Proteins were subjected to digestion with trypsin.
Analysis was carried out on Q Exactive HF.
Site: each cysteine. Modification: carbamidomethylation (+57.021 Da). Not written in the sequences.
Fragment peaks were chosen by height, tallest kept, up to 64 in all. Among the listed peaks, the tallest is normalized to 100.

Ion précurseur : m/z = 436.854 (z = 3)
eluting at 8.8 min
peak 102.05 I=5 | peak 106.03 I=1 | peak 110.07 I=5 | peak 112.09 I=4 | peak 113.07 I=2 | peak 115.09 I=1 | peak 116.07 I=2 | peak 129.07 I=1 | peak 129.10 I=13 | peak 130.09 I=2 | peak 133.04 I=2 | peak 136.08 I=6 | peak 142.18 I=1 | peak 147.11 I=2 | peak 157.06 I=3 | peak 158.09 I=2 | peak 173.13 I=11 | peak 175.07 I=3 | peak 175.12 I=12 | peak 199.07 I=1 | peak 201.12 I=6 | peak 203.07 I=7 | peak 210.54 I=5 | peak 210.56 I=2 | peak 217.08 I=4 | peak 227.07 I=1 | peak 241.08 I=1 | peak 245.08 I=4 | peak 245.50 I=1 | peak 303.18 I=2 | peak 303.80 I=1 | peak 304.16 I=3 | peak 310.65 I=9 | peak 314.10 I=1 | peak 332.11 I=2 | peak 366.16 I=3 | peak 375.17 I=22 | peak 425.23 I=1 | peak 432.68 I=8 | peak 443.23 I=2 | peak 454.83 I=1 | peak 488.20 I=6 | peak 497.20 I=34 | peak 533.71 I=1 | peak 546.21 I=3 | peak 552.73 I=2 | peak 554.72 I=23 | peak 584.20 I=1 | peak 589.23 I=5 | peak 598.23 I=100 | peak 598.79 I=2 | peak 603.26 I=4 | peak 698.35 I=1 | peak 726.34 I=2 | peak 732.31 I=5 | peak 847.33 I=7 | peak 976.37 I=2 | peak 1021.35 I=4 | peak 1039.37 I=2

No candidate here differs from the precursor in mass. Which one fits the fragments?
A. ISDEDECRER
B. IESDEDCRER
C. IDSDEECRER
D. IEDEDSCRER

Answer A: ISDEDECRER. In terms of matched b and y ions, the counts are 9 for A, 6 for B, 6 for C and 5 for D.

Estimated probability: 0.99
Assigned peaks: 175.12 y1 +R, 304.16 y2 +E, 310.65 y4^2 +CR, 375.17 y5^2 +E, 432.68 y6^2 +D, 497.20 y7^2 +E, 554.72 y8^2 +D, 598.23 y9^2 +S, 201.12 b2 +IS, 158.09 y1-NH3, 443.23 y3-NH3, 603.26 y4-NH3, 732.31 y5-NH3, 366.16 y5-H2O^2, 847.33 y6-NH3, 976.37 y7-NH3, 488.20 y7-H2O^2, 546.21 y8-NH3^2, 589.23 y9-H2O^2, 173.13 a2, 175.07 int. SD-CO, 203.07 int. SD, 217.08 int. DE-CO, 227.07 int. DE-H2O, 245.08 int. DE, 314.10 int. SDE-H2O, 332.11 int. SDE, 102.05 imm(E), 112.09 imm(R-NH3), 133.04 imm(C(cam))